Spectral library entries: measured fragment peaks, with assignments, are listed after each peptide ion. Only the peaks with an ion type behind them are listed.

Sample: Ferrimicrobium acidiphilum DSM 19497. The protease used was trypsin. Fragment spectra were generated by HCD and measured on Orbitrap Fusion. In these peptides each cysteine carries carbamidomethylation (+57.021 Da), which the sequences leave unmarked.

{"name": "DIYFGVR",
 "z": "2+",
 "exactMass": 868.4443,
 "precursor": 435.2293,
 "productMz": [641.340, 624.308, 478.277, 461.248, 368.158, 331.209, 314.180, 229.118, 201.123, 175.120, 136.075],
 "abundance": [100, 4, 36, 4, 3, 20, 3, 14, 86, 4, 19],
 "ann": ["y5", "y5-NH3", "y4", "y4-NH3", "internal-YFG", "y3", "y3-NH3", "b2", "a2", "y1", "imm(Y)"]}
Match confidence: 99%

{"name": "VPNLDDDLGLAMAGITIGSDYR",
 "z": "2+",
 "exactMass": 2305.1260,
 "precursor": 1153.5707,
 "productMz": [1882.900, 1537.822, 1495.740, 1424.731, 1367.705, 1254.615, 1183.574, 1144.575, 1104.036, 1052.534, 981.504, 811.395, 597.263],
 "abundance": [43, 44, 32, 92, 48, 100, 76, 34, 66, 98, 76, 66, 59],
 "ann": ["y18", "y15", "b15", "y14", "y13", "b12", "y11", "precursor-H2O^2+", "y21^2+", "b10", "y9", "y7", "y5"]}
Match confidence: 99%